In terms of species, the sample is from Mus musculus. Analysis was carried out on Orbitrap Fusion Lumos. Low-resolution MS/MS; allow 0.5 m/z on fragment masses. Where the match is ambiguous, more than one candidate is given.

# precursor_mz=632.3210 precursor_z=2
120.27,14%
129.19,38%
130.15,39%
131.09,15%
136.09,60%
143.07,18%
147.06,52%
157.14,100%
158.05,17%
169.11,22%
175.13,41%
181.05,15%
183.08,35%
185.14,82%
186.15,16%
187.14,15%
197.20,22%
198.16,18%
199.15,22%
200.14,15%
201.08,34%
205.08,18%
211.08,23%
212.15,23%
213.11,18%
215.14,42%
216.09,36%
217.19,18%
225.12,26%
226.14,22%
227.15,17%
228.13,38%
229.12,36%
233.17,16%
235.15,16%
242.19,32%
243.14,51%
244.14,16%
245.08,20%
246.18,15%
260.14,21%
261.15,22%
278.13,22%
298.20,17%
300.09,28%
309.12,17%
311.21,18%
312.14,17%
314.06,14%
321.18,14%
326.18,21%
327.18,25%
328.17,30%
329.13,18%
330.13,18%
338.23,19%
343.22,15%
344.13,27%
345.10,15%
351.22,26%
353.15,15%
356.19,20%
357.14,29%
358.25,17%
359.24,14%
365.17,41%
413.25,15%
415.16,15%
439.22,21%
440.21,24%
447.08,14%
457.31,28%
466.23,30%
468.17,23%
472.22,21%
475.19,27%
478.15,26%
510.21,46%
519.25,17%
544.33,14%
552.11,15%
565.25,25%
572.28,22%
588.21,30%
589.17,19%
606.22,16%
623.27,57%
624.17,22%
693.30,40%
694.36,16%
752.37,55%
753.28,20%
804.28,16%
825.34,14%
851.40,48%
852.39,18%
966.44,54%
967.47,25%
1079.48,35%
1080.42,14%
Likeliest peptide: AIPMPMS(+79.97)VPLK
How sure: very strong
PTMs: phosphorylation on S7 | Elemental formula: C54H95N12O16PS2 | Intensity explained: 20% | Cleavages seen: 6 of 10 | Observed mass: 1262.627 Da | Residues the ladder does not order: A1-I2, P3-M4, M6-V8
Assignments: 147.06 is y1+ | 157.14 is a2+ | 185.14 is b2+ | 242.19 is y2-H2O+ | 260.14 is y2+ | 357.14 is y3+ | 413.25 is b4+ | 439.22 is y4-NH3+ | 510.21 is b5+ | 606.22 is y5-NH3+ | 851.40 is y7+ | 852.39 is y7+ 13C | 1079.48 is y9+ | 1080.42 is y9+ 13C